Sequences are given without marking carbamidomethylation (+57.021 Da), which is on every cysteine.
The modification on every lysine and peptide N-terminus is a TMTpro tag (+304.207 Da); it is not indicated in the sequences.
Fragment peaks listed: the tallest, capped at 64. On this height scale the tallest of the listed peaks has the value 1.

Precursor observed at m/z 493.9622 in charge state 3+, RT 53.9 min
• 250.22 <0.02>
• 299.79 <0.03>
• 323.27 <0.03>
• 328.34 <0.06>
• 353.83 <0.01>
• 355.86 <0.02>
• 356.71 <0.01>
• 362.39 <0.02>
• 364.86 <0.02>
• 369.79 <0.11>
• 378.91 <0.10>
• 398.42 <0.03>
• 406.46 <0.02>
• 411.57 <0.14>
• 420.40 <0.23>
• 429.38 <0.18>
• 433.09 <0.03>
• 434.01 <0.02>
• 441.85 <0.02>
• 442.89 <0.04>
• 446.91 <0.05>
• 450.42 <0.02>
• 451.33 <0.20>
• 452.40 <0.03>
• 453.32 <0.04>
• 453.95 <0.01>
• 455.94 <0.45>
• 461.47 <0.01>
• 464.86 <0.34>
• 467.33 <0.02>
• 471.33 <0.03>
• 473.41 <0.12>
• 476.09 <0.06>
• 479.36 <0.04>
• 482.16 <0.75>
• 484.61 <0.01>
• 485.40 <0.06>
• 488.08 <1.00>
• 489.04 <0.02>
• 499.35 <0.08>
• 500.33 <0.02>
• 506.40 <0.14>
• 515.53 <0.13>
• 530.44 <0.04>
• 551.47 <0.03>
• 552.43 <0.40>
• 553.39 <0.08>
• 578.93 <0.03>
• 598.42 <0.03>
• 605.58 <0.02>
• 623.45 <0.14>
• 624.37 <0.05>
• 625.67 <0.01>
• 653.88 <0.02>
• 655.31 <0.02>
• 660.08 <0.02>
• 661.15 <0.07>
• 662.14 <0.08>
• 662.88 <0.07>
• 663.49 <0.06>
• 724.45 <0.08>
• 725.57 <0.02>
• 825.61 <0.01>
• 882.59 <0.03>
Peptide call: GHVGTTATK
Posterior probability: 0.99
Alternatives: none
Elemental formula: C52[13C]14H112N14[15N]4O19; Theoretical neutral mass: 1478.8702 Da; Explained intensity: 65%; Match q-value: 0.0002; Taxon: Homo sapiens; Order taken from the database: G1-H2
Assignments:
b2++ 250.22
b4++ 328.34
b5-H2O++ 369.79
b5++ 378.91
b6-H2O++ 420.40
b6++ 429.38
y1 451.33
y1 isotope 452.40
b7-H2O++ 455.94
b7++ 464.86
a2 471.33
precursor-H2O+++ 488.08
b2 499.35
b2 isotope 500.33
b8-H2O++ 506.40
b8++ 515.53
y2 552.43
y2 isotope 553.39
b3 598.42
y3 623.45
y3 isotope 624.37
y4 724.45
y4 isotope 725.57
y6 882.59

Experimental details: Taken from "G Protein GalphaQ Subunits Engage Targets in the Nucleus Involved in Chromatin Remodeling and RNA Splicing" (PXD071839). Sample from Homo sapiens. Recorded for this sample: strain: HEK293A; material: cells; extract: streptavidin pulldown of biotinylated proteins; multiplexed conditions: Galphaq(Q209L)-TurboID, Galphaq(wild type)-TurboID, TurboID-CaaX control. Protease for the digest: trypsin. Spectra from Orbitrap Fusion, fragmentation method CID. Fragment tolerance: 0.5 m/z.